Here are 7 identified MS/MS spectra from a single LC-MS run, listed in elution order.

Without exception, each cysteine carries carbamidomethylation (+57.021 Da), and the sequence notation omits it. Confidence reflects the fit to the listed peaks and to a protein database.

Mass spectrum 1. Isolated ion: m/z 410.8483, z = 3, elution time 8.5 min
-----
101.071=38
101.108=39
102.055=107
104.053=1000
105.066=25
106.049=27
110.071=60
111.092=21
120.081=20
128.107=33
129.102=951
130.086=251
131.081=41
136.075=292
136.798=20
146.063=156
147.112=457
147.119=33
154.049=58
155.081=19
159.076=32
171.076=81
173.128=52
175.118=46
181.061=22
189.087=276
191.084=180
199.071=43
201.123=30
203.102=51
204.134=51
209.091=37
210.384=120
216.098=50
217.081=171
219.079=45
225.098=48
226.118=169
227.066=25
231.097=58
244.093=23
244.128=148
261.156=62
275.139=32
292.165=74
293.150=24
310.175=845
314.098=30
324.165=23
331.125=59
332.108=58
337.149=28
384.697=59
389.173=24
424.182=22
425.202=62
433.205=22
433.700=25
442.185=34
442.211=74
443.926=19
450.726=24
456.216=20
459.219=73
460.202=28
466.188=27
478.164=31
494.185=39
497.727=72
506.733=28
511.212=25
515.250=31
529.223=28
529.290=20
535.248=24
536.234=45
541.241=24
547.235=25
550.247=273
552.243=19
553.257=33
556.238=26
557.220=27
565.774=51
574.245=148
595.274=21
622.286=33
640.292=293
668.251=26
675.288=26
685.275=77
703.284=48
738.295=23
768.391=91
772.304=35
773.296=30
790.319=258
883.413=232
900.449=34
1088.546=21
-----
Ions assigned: y1 +K at 147.112; y2 +Y at 310.175; y3 +D at 425.202; y4 +Q at 553.257; y5 +S at 640.292; y6 +K at 768.391; y6++ at 384.697; y7 +D at 883.413; y7++ at 442.211; y8++ +E at 506.733; y9++ +S at 550.247; b2 +MS at 219.079; y1-H2O at 129.102; y1-NH3 at 130.086; y2-H2O at 292.165; y2-NH3 at 293.150; y4-H2O at 535.248; y4-NH3 at 536.234; y5-H2O at 622.286; y7-H2O++ at 433.205; y7-NH3++ at 433.700; y8-H2O++ at 497.727; y9-H2O++ at 541.241; b6-NH3++ at 331.125; a2 at 191.084; int SE-CO at 189.087; int SE-H2O at 199.071; int SQ at 216.098; int SE at 217.081; int QD at 244.093; int DK at 244.128; int SED-H2O at 314.098; int SED at 332.108; int DKSQ at 459.219; int SEDK at 460.202; int SQDY at 494.185; imm. Q at 101.071; imm. K at 101.108; imm. E at 102.055; imm. M at 104.053; imm. Y at 136.075
Proposed sequence: MSEDKSQDYK
Probability correct: 99%
Monoisotopic mass: 1229.5234 Da
Explained intensity: 71%
Measured neutral mass: 1229.523 Da
Residues whose order the peaks leave open: none

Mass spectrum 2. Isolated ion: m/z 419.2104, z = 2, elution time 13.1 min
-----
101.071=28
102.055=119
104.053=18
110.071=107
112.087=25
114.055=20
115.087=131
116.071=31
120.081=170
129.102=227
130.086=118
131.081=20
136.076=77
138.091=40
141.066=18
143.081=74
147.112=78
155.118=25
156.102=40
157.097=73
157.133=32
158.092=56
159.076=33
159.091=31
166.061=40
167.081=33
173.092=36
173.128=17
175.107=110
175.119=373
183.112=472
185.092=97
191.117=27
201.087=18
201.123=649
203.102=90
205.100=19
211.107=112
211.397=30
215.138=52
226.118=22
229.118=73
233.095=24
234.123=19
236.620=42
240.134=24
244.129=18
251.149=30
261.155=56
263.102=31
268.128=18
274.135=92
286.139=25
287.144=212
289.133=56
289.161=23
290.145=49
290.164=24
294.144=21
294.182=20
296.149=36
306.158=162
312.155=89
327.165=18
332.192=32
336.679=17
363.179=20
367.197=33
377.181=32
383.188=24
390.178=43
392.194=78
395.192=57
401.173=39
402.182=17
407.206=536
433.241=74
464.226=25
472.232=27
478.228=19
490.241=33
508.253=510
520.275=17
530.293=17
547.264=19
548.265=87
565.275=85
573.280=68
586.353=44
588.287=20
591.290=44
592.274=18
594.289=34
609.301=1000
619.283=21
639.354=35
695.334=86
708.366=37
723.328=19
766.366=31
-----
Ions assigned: y1 +K at 147.112; y2 +N at 261.155; y3 +A at 332.192; y4 +T at 433.241; y5 +D at 548.265; y6 +F at 695.334; y7 +A at 766.366; b2 +AA at 143.081; y1-H2O at 129.102; y1-NH3 at 130.086; y2-NH3 at 244.129; a2 at 115.087; imm. F at 120.081
Proposed sequence: AAFDTANK
Probability correct: 90%
Monoisotopic mass: 836.4028 Da
Explained intensity: 14%
Measured neutral mass: 836.406 Da
Residues whose order the peaks leave open: none

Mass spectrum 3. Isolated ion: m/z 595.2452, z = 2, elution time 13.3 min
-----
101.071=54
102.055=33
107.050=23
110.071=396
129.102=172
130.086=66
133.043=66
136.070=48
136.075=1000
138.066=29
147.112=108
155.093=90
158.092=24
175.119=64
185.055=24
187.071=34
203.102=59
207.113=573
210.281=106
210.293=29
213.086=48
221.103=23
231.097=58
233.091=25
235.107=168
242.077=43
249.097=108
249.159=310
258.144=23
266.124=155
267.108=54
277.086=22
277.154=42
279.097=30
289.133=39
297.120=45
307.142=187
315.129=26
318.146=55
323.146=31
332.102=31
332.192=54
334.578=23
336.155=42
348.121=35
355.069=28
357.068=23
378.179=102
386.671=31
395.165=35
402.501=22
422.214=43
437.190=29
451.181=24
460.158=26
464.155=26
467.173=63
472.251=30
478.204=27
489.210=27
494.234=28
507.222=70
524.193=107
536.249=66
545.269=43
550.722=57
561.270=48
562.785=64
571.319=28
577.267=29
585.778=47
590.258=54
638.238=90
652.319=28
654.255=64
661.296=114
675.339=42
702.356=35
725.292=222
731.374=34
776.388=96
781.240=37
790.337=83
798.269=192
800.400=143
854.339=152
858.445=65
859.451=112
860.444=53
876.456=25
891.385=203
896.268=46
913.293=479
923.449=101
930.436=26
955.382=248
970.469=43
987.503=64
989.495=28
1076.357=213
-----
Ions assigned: y1 +K at 147.112; y2 +C at 307.142; y3 +A at 378.179; y4 +E at 507.222; y5 +M(+15.99) at 654.255; y6 +A at 725.292; y7 +E at 854.339; y8 +T at 955.382; b2 +AY at 235.107; b3 +T at 336.155; y1-H2O at 129.102; y1-NH3 at 130.086; y2-H2O at 289.133; y4-H2O at 489.210; y5-CH4SO at 590.258; y6-CH4SO at 661.296; y7-CH4SO at 790.337; y8-CH4SO at 891.385; y9-H2O++ at 550.722; b3-H2O at 318.146; a2 at 207.113; int EAM(+15.99) at 348.121; imm. E at 102.055; imm. C(cam) at 133.043; imm. Y at 136.075
Proposed sequence: AYTEAM(+15.99)EACK
Probability correct: 99%
Monoisotopic mass: 1188.4791 Da
Explained intensity: 44%
Measured neutral mass: 1188.476 Da
Residues whose order the peaks leave open: A1-Y2

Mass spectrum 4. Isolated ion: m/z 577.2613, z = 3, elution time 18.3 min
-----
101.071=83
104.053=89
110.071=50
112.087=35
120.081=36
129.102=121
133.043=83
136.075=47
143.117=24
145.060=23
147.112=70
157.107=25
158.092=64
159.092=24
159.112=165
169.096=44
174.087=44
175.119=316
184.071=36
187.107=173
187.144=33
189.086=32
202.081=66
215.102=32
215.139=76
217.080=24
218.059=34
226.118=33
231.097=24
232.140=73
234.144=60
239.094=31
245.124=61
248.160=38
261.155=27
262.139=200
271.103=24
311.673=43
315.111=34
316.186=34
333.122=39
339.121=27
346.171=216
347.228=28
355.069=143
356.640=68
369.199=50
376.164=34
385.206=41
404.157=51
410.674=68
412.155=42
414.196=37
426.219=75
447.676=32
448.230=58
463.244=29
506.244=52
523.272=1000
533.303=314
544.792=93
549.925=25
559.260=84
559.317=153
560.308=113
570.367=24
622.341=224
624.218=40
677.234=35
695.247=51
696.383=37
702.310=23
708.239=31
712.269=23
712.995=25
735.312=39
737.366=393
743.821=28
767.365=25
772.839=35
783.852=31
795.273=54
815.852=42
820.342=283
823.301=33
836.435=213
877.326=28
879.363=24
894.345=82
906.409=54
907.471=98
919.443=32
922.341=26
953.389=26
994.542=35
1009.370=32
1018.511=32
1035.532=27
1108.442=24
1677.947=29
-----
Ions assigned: y1 +R at 175.119; y2 +G at 232.140; y3 +H at 369.199; y4 +G at 426.219; y5 +P at 523.272; y5++ at 262.139; y6 +V at 622.341; y6++ at 311.673; y7 +D at 737.366; y8 +V at 836.435; y9 +A at 907.471; y10 +Q at 1035.532; y14++ at 743.821; y16++ +SG at 815.852; b2 +VS at 187.107; b4 +GC at 404.157; b7 +GSM(+15.99) at 695.247; b8 +Q at 823.301; b9 +A at 894.345; b11 +VD at 1108.442; y1-H2O at 157.107; y1-NH3 at 158.092; y5-NH3 at 506.244; y10-NH3 at 1018.511; y14-NH3++ at 735.312; y16-CH4SO++ at 783.852; b2-H2O at 169.096; b3-H2O at 226.118; b7-H2O at 677.234; a2 at 159.112; a4 at 376.164; int SG at 145.060; int VD at 215.102; int GC at 218.059; int AVDV at 385.206; int QAVD at 414.196; imm. Q at 101.071; imm. M at 104.053; imm. H at 110.071; imm. R-NH3 at 112.087; imm. C(cam) at 133.043
Proposed sequence: VSGCGSM(+15.99)QAVDVPGHGR
Probability correct: 99%
Monoisotopic mass: 1728.7672 Da
Explained intensity: 56%
Measured neutral mass: 1728.762 Da
Residues whose order the peaks leave open: G5-M7

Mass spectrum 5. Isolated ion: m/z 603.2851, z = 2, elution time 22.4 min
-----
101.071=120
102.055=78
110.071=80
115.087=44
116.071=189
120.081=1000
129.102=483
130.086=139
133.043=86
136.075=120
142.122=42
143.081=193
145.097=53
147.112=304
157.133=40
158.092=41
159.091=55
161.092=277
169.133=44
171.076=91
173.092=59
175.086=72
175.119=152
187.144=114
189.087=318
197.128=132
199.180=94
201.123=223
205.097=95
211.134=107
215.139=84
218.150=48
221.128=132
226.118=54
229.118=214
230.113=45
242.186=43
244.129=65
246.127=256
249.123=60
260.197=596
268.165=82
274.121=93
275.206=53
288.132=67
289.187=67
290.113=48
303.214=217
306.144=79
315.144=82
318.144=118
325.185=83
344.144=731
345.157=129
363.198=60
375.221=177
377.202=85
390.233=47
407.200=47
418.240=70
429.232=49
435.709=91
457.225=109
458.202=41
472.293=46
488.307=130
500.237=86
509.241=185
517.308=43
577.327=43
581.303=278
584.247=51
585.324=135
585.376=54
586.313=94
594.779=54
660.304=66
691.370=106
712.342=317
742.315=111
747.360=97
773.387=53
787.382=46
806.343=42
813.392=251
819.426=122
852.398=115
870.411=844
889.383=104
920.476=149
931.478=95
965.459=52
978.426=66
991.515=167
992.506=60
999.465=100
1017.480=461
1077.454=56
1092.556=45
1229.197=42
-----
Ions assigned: y1 +K at 147.112; y2 +R at 303.214; y3 +D at 418.240; y4 +Y at 581.303; y5 +M at 712.342; y6 +T at 813.392; y6++ at 407.200; y7 +G at 870.411; y7++ at 435.709; y8 +F at 1017.480; y8++ at 509.241; b2 +ST at 189.087; y1-H2O at 129.102; y1-NH3 at 130.086; y7-H2O at 852.398; y8-H2O at 999.465; y8-H2O++ at 500.237; b2-H2O at 171.076; b3-H2O at 318.144; a2 at 161.092; int TFG-H2O at 288.132; int TFG at 306.144; imm. F at 120.081; imm. Y at 136.075
Proposed sequence: STFGTMYDRK
Probability correct: 99%
Monoisotopic mass: 1204.5547 Da
Explained intensity: 44%
Measured neutral mass: 1204.556 Da
Residues whose order the peaks leave open: S1-T2

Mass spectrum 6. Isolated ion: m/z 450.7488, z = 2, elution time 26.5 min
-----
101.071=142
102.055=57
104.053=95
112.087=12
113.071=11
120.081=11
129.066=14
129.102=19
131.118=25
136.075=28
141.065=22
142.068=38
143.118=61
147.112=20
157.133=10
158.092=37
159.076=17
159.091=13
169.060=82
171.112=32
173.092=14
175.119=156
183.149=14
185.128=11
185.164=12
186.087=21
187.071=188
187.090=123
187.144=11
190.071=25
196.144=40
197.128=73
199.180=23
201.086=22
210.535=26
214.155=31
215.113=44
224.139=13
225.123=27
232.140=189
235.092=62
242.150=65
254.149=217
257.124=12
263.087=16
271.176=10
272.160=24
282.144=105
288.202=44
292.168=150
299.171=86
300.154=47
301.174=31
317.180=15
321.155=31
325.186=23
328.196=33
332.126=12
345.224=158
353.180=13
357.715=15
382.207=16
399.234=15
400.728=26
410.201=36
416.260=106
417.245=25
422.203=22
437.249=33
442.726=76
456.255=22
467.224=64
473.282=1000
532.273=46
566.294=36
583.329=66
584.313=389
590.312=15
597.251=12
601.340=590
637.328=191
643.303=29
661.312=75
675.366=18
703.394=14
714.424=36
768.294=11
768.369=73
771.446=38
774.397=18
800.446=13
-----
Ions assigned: y1 +R at 175.119; y2 +G at 232.140; y3 +L at 345.224; y4 +A at 416.260; y5 +G at 473.282; y6 +Q at 601.340; y6++ at 301.174; y7 +I at 714.424; y7++ at 357.715; y8 +G at 771.446; b2 +EG at 187.071; b3 +I at 300.154; y1-NH3 at 158.092; y2-NH3 at 215.113; y3-NH3 at 328.196; y4-NH3 at 399.234; y5-NH3 at 456.255; y6-NH3 at 584.313; b2-H2O at 169.060; b3-H2O at 282.144; b4-H2O at 410.201; b5-H2O at 467.224; a1 at 102.055; a2 at 159.076; a3 at 272.160; int GA at 129.066; int GI-CO at 143.118; int AL-CO at 157.133; int GI at 171.112; int AL at 185.128; int QG at 186.087; int IQ-CO at 214.155; int IQ at 242.150; int QGA at 257.124; int GIQ at 299.171; imm. Q at 101.071; imm. R-NH3 at 112.087
Proposed sequence: EGIQGALGR
Probability correct: 99%
Monoisotopic mass: 899.4825 Da
Explained intensity: 65%
Measured neutral mass: 899.483 Da
Residues whose order the peaks leave open: none

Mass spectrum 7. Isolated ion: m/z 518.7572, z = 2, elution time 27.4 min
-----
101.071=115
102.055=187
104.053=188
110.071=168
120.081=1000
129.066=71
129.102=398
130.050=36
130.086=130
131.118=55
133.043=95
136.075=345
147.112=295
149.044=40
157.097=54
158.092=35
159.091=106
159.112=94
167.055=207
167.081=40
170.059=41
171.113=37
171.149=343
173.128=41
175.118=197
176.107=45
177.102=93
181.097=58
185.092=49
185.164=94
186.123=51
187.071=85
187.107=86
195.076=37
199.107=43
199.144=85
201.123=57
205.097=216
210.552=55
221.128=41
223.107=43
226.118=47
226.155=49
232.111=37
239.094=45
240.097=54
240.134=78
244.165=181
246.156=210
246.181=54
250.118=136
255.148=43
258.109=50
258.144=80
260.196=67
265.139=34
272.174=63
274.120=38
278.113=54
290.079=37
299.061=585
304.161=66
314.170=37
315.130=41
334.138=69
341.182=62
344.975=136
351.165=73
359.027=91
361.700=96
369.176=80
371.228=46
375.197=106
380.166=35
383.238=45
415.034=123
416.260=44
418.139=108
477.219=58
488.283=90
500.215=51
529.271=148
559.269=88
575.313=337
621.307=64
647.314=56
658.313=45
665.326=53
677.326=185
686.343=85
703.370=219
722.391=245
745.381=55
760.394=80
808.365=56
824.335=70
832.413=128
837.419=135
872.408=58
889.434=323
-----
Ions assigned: y1 +R at 175.118; y2 +A at 246.156; y3 +E at 375.197; y4 +L at 488.283; y5 +S at 575.313; y6 +Q at 703.370; y7 +E at 832.413; y8 +G at 889.434; b2 +FG at 205.097; b3 +E at 334.138; y1-NH3 at 158.092; y6-NH3 at 686.343; y8-NH3 at 872.408; a2 at 177.102; int LEA at 314.170; int GEQ at 315.130; imm. Q at 101.071; imm. E at 102.055; imm. F at 120.081
Proposed sequence: FGEQSLEAR
Probability correct: 99%
Monoisotopic mass: 1035.4985 Da
Explained intensity: 31%
Measured neutral mass: 1035.500 Da
Residues whose order the peaks leave open: none

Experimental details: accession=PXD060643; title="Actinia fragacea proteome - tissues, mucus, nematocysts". Sampled organism(s): Actinia fragacea. Sample details: material: nematocysts; extract: SDT buffer protein extract, trypsin digest. Proteolysis was carried out with trypsin. The mass spectrometer was Q Exactive HF.